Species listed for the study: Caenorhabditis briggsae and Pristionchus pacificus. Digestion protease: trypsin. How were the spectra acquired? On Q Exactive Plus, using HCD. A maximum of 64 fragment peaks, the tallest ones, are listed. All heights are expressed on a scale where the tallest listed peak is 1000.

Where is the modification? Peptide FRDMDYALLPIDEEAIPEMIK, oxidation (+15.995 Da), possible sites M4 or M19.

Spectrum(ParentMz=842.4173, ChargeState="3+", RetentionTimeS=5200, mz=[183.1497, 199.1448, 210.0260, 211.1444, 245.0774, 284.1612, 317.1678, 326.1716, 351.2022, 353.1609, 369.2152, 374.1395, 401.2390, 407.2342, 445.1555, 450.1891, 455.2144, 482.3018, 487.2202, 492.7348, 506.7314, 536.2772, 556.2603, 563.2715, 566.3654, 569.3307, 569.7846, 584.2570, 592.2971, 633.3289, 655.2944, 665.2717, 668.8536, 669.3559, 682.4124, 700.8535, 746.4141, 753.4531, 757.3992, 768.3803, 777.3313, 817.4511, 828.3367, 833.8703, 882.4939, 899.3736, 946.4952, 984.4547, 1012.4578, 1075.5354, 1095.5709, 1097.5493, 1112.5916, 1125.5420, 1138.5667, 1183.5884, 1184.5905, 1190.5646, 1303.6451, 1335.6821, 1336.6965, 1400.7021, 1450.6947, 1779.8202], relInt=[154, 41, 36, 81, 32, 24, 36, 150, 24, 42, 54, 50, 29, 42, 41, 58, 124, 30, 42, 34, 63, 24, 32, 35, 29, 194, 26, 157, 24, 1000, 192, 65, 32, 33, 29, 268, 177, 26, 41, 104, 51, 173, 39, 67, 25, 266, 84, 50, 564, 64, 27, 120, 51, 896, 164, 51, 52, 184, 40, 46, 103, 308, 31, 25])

With the modification at M19, the peptide reads FRDMDYALLPIDEEAIPEM[Oxidation]IK. Evidence: y5 at 633.3289, b8 at 1012.4578 and b9 at 1125.5420. Fits M19. Does not fit M4.

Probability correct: 99%
Ion assignments:
183.1497 internal-LP-CO
211.1444 internal-LP
245.0774 internal-DE
317.1678 y5++
326.1716 internal-PID
374.1395 internal-PEM[Oxidation]
407.2342 y3
445.1555 internal-DEEA
450.1891 b7++
455.2144 internal-PIDE
487.2202 internal-IPEM[Oxidation]
506.7314 b8++
536.2772 y4
563.2715 b9++
569.3307 y5-CH4SO
584.2570 internal-PIDEE
633.3289 y5
655.2944 internal-PIDEEA
665.2717 b5
668.8536 y12-CH4SO++
669.3559 y12-CH4SO++ isotope
682.4124 y6-CH4SO
700.8535 y12++
746.4141 y6
753.4531 y7-CH4SO
757.3992 y13++
817.4511 y7
828.3367 b6
882.4939 y8-CH4SO
899.3736 b7
946.4952 y8
1012.4578 b8
1075.5354 y9
1097.5493 a9
1125.5420 b9
1190.5646 y10
1303.6451 y11
1335.6821 b11
1336.6965 y12-CH4SO
1400.7021 y12
1450.6947 b12
1779.8202 b15